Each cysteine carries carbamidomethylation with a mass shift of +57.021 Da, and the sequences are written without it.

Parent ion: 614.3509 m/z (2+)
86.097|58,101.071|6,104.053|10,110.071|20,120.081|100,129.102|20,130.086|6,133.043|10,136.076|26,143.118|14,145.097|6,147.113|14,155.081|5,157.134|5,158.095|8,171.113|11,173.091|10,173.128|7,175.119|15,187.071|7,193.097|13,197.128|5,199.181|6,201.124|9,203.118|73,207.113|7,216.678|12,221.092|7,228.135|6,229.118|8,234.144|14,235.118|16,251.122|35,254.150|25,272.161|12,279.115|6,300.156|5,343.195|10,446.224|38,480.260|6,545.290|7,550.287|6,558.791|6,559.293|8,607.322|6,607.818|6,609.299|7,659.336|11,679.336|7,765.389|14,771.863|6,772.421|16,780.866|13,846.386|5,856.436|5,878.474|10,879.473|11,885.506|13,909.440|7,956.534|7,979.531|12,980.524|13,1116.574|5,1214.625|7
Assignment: ATVALLNVPDSK (confident)
Mods: none
Monoisotopic mass: 1226.6871 Da
Error: +0.2 ppm
Matched intensity: 31%
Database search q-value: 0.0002
Observed mass: 1226.687 Da
Residues whose order the peaks leave open: A1-T2, P9-D10
Fragment ions:
| m/z | ion |
|---|---|
| 147.113 | y1 |
| 234.144 | y2 |
| 446.224 | y4 |
| 545.290 | y5 |
| 659.336 | y6 |
| 772.421 | y7 |
| 885.506 | y8 |
| 956.534 | y9 |
| 173.091 | b2 |
| 272.161 | b3 |
| 343.195 | b4 |
| 129.102 | y1-18 |
| 130.086 | y1-17 |
| 155.081 | b2-18 |
| 254.150 | b3-18 |
| 145.097 | a2 |
| 86.097 | L/I immonium |
Probable co-eluting peptide: FMADCPHTIGVEFGTR, charge 3, m/z 613.28; its peaks: y1 175.119, b2 279.115, y5 609.299, y7 765.389, y8 878.474, y10 1116.574

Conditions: For digestion, trypsin was used. MS2 spectra: HCD, acquired on Q Exactive HF-X.